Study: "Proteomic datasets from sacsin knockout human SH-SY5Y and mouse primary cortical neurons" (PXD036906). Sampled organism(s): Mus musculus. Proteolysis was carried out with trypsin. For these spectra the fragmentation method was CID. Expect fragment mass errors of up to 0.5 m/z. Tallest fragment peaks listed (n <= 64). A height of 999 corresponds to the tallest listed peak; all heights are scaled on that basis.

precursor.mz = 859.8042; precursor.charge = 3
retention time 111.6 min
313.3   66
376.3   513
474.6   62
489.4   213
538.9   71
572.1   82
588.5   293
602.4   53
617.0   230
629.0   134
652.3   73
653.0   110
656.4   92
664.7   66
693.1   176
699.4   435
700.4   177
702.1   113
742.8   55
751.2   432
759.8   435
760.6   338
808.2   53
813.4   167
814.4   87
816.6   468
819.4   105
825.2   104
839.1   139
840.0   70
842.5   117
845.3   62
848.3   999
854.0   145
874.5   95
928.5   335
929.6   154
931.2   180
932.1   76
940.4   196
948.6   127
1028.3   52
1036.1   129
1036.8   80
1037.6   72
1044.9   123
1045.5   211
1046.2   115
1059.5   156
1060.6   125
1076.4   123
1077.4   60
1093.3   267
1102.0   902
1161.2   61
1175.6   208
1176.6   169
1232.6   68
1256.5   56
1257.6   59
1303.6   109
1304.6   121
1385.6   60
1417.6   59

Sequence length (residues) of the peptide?
Residue count: 19.

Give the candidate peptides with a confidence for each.
[TMT6plex]-AIEIYEQVGANTMDNPLLK[TMT6plex] 99%

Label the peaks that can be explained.
376.3 (y(1)); 489.4 (y(2)); 538.9 (b(7)(2+)); 602.4 (y(3)); 617.0 (b(9)(2+)); 629.0 (y(9)-18(2+)); 652.3 (b(10)(2+)); 656.4 (b(4)); 699.4 (y(4)); 700.4 (y(4) 13C); 702.1 (y(11)(2+)); 751.2 (y(12)(2+)); 759.8 (b(12)(2+)); 813.4 (y(5)); 814.4 (y(5) 13C); 816.6 (b(13)-18(2+)); 819.4 (b(5)); 825.2 (b(13)(2+)); 854.0 (precursor-18(3+)); 928.5 (y(6)); 929.6 (y(6) 13C); 931.2 (b(15)-18(2+)); 940.4 (b(15)(2+)); 948.6 (b(6)); 1036.1 (b(17)-18(2+)); 1045.5 (b(17)(2+)); 1059.5 (y(7)); 1060.6 (y(7) 13C); 1076.4 (b(7)); 1077.4 (b(7) 13C); 1102.0 (b(18)(2+)); 1175.6 (b(8)); 1176.6 (b(8) 13C); 1232.6 (b(9)); 1257.6 (y(9)-17); 1303.6 (b(10)); 1385.6 (y(11)-17); 1417.6 (b(11))

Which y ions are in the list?
y1, y2, y3, y4, y5, y6, y7, y11 and y12.

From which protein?
Beta-soluble NSF attachment protein (Napb, P28663), residues 181 to 199.

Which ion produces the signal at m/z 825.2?
At m/z 825.2 the ion is b(13)(2+), which denotes the first 13 residues (AIEIYEQVGANTM), charge 2+.

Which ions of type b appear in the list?
b4, b5, b6, b7, b8, b9, b10, b11, b12, b13, b15, b17 and b18.